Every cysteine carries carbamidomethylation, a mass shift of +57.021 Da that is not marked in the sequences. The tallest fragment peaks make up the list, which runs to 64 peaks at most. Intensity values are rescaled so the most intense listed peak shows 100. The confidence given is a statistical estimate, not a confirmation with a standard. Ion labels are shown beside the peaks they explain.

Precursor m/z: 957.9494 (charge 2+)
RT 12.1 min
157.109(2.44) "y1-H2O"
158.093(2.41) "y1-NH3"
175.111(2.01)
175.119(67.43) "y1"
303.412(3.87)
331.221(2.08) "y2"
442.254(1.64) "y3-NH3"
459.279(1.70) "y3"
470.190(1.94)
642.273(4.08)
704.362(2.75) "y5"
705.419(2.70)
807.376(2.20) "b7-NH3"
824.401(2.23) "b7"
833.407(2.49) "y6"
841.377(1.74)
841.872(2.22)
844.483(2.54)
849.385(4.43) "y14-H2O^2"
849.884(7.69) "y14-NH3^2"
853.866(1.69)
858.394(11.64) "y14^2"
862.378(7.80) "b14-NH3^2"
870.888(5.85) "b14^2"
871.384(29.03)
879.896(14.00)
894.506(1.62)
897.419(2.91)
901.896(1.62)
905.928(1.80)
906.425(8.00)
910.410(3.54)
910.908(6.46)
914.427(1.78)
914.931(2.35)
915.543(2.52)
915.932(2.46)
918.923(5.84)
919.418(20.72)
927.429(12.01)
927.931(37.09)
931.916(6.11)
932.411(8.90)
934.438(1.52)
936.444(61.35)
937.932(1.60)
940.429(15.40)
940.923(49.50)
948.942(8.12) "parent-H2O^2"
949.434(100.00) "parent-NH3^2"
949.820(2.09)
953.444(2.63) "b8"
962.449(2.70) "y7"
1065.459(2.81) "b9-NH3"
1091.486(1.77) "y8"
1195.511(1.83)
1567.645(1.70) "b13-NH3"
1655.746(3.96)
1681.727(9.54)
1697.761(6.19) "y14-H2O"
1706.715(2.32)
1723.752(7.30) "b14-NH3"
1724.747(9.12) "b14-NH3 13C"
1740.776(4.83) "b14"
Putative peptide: (carb)-RVASHTEEEEMNQRR, 0.75

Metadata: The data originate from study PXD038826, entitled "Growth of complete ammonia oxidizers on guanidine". The sample derives from Candidatus Nitrospira inopinata. Cells lysed in urea/thiourea, reduced with DTT, alkylated with iodoacetamide, trypsin digested, desalted on C18 ZipTips; nanoLC-MS on Q Exactive HF, Orbitrap MS 350-1550 m/z at 120,000 resolution. The sample was digested using trypsin. Instrument: Q Exactive HF (fragmentation by HCD).